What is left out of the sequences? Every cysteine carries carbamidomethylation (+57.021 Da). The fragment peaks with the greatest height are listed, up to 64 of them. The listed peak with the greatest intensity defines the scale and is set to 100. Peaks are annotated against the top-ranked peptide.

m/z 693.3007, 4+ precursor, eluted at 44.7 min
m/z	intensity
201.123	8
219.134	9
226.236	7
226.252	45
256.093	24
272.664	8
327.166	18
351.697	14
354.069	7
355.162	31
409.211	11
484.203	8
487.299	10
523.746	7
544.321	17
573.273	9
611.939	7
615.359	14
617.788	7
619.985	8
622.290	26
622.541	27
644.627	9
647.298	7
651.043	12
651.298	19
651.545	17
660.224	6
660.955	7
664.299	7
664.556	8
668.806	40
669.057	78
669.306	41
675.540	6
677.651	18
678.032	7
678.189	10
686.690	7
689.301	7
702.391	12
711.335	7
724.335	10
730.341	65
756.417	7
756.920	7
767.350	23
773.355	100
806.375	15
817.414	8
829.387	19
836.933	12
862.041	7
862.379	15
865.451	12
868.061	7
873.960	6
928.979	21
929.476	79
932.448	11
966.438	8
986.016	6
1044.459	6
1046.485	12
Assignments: 487.30 is y4, 544.32 is y5, 272.66 is y5^2, 615.36 is y6, 702.39 is y7, 351.70 is y7^2, 817.41 is y8, 409.21 is y8^2, 932.45 is y9, 1046.49 is y10, 523.75 is y10^2, 573.27 is y11^2, 966.44 is y18^2, 644.63 is y18^3, 677.65 is y19^3, 711.34 is y20^3, 730.34 is y21^3, 773.36 is y22^3, 806.38 is y23^3, 862.04 is y24^3, 675.54 is y25^4, 354.07 is b3, 256.09 is b3-H3PO4, 355.16 is b4-H3PO4, 484.20 is b5-H3PO4, 668.81 is precursor-H3PO4^4, 201.12 is internal-TV, 669.06 is precursor-H3PO4^4 isotope, 669.31 is precursor-H3PO4^4 2nd isotope, 862.38 is y24^3 isotope
Plausible peptides:
  ADS[Phospho]VEGTVVDRDGDEVNDDSAGPSKR (confidence 95%)
Monoisotopic mass: 2769.1727 Da
Matched intensity: 56%
Bonds covered: 16 of 25
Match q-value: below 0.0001
Residues whose order the peaks leave open: V9-E15, P23-R26

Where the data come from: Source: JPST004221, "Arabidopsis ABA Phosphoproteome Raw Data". Sample: Arabidopsis thaliana. The sample: strain: Col-0; genotype: wild type; material: shoot; treatment: abscisic acid (ABA); dose: 50 µM; time: 90 min; extract: phosphopeptide enrichment (HAMMOC). Digestion: trypsin. Instrument used: Q Exactive. Fragmentation used: HCD.